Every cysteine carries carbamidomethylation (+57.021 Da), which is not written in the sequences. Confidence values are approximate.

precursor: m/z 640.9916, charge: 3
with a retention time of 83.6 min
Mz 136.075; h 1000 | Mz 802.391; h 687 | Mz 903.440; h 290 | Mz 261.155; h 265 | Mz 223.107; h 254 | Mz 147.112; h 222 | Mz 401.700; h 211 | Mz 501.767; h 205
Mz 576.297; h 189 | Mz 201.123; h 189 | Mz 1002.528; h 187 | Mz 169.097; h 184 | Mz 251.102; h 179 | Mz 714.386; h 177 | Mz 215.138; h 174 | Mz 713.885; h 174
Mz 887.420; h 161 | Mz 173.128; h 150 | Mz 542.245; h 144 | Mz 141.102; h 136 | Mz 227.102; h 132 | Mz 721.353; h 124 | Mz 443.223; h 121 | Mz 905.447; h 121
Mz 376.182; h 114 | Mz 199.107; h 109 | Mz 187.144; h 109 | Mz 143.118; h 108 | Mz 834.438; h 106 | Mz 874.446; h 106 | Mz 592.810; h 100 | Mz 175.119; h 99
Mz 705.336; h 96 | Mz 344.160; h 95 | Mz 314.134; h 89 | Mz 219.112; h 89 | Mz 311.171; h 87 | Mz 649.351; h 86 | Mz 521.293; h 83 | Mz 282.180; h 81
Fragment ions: 147.112 y1; 261.155 y2; 376.182 y3; 576.297 y5; 705.336 y6; 802.391 y7; 401.700 y7^2+; 903.440 y8; 201.123 b2; 443.223 b5; 311.171 b4-H2O; 887.420 b9-H2O; 173.128 a2; 187.144 internal-TI-CO; 199.107 internal-TP; 215.138 internal-TI; 227.102 internal-PE; 314.134 internal-PES; 542.245 internal-PESID; 136.075 Imm-Y
Possible sequences:
1. LSGANPYTTITPESIDNK, high
Calculated mass: 1919.9476 Da
Error: +2.8 ppm
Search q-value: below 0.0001
Taxon: Sparus aurata
Measured neutral mass: 1919.953 Da
Residues whose order the peaks leave open: L1-S2, G3-N5, P6-I10, S14-I15

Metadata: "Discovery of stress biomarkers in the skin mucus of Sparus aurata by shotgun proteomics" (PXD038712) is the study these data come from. The origin of the sample is Sparus aurata. Conditions of this sample: material: skin mucus; treatment: hypoxia. Cleavage enzyme: trypsin. Instrument used: Q Exactive.